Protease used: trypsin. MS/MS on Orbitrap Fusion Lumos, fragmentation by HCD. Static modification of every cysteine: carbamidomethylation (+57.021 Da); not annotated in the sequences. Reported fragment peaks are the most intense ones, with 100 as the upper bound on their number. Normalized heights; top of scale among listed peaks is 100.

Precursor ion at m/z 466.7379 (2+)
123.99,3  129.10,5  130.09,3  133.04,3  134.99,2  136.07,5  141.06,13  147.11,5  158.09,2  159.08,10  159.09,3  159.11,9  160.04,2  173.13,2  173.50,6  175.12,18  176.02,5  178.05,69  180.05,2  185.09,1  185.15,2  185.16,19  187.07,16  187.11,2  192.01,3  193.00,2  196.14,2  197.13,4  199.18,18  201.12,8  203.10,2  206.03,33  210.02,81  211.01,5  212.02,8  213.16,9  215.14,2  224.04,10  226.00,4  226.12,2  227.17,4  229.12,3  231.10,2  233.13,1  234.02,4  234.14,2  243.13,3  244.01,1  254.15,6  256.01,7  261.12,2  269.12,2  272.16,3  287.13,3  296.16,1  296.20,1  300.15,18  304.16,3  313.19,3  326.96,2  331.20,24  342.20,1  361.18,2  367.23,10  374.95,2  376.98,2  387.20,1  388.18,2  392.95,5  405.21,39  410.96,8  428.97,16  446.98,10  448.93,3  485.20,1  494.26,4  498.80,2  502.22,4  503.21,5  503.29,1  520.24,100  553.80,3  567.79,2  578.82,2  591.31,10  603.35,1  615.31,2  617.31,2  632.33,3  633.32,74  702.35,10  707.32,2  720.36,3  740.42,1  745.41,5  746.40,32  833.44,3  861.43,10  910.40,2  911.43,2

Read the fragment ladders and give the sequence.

Precursor (2+) at m/z 466.7379: neutral mass 931.461 Da.

The y ladder begins at 19.018 (water plus a proton) and is read from the C-terminus:
y1 175.12: +156.10 = R
y2 304.16: +129.04 = E
y3 405.21: +101.05 = T
y4 520.24: +115.03 = D
y5 633.32: +113.08 = L/I
y6 746.40: +113.08 = L/I
y7 861.43: +115.03 = D
Step from the last y ion to MH+: 71.04 = A

Starting from a proton (1.007), the b series reads from the N-terminus:
b? 187.07: +186.06 = a gap that could be W, or A + D, or E + G
b? 300.15: +113.08 = L/I

The spectrum is assigned to ADLIDTER, calculated mass 931.461 Da. The steps do not tell L from I, so the letters chosen there are not shown by the ladders.

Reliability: firm, 99%
Labelled peaks: 520.24 -> y4 | 633.32 -> y5 | 405.21 -> y3 | 746.40 -> y6 | 300.15 -> b3 | 175.12 -> y1 | 187.07 -> b2 | 159.08 -> a2 | 861.43 -> y7 | 503.21 -> y4-NH3 | 502.22 -> y4-H2O | 287.13 -> y2-NH3 | 304.16 -> y2 | 272.16 -> a3 | 615.31 -> y5-H2O | 388.18 -> y3-NH3 | 158.09 -> y1-NH3 | 387.20 -> y3-H2O
Probable co-eluting peptide: VLEPYPSK, charge 2, m/z 466.76; its peaks: 147.11 -> y1 | 213.16 -> b2 | 234.14 -> y2 | 331.20 -> y3 | 342.20 -> b3 | 494.26 -> y4 | 591.31 -> y5 | 720.36 -> y6 | 833.44 -> y7